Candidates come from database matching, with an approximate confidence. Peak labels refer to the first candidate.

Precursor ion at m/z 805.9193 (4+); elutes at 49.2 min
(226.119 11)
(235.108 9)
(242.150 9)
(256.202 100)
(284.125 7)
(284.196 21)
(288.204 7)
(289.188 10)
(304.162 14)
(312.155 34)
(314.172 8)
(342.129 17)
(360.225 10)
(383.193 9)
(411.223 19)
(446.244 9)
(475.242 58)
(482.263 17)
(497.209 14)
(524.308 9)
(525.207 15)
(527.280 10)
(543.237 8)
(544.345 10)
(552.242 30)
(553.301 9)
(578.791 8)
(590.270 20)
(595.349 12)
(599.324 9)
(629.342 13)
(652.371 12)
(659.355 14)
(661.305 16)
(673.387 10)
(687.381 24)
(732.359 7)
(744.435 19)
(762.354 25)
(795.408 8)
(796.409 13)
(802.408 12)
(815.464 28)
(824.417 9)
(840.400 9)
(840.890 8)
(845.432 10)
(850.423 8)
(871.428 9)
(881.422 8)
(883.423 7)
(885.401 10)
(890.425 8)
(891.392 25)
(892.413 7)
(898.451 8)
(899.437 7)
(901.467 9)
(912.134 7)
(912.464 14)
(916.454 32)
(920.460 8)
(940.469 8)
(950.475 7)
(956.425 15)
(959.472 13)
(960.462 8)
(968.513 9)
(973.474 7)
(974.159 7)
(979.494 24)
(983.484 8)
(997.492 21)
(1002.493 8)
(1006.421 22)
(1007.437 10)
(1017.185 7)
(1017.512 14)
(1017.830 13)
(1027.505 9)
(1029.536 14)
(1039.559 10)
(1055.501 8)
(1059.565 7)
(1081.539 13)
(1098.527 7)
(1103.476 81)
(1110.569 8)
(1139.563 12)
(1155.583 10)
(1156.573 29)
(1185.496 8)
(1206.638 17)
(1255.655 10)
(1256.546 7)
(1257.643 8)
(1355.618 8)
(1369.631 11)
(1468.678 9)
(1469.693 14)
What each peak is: none made
Peptide matches: not identified

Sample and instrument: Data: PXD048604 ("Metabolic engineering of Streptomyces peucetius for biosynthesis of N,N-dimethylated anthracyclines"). Sample source (organism): Streptomyces peucetius subsp. caesius. The sample was digested using trypsin. The spectra come from Q Exactive HF, and fragmentation was by HCD.